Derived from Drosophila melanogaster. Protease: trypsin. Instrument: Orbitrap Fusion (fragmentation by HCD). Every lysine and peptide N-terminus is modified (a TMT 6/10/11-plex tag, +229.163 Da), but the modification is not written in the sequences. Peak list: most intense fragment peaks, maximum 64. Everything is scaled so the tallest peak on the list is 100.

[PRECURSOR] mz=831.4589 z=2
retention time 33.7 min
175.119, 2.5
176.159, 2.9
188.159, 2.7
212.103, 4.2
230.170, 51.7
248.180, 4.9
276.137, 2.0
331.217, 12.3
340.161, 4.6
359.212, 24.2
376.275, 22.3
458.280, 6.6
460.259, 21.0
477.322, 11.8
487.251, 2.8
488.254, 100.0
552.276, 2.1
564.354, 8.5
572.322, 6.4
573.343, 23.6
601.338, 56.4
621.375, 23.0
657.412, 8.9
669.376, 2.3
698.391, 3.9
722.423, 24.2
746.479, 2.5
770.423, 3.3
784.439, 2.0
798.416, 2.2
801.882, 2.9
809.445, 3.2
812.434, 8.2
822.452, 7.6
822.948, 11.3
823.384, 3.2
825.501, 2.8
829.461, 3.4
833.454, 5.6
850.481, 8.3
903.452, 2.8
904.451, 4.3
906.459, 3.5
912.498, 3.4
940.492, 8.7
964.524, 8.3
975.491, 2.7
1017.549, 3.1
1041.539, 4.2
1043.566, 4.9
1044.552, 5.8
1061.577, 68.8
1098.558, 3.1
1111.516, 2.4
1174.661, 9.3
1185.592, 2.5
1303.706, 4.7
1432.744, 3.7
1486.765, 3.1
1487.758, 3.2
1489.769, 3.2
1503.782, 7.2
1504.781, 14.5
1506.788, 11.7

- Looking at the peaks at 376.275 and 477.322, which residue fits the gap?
  With a residue mass of 101.048, threonine (T) matches the gap of 101.047.

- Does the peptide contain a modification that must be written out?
  No, nothing to report.

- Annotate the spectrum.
  376.28 -> y1; 477.32 -> y2; 564.35 -> y3; 621.38 -> y4; 722.42 -> y5; 850.48 -> y6; 964.52 -> y7; 1061.58 -> y8; 1174.66 -> y9; 1303.71 -> y10; 359.21 -> b1; 488.25 -> b2; 601.34 -> b3; 698.39 -> b4; 812.43 -> b5; 940.49 -> b6; 1041.54 -> b7; 1098.56 -> b8; 1185.59 -> b9; 833.45 -> y6-NH3; 1043.57 -> y8-H2O; 1044.55 -> y8-NH3; 331.22 -> a1; 460.26 -> a2; 573.34 -> a3; 784.44 -> a5; 912.50 -> a6; 822.45 -> precursor-H2O(2+); 822.95 -> precursor-NH3(2+); 212.10 -> int. PN; 340.16 -> int. PNQ; 230.17 -> whole tag

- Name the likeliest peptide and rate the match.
  * EELPNQTGSTK: almost certain

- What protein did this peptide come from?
  Ubiquitin carboxyl-terminal hydrolase 32 (Usp32, M9PD06), residues 1547 to 1557; number of other genes with the same peptide: 1.

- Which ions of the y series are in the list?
  y1, y2, y3, y4, y5, y6, y7, y8, y9 and y10.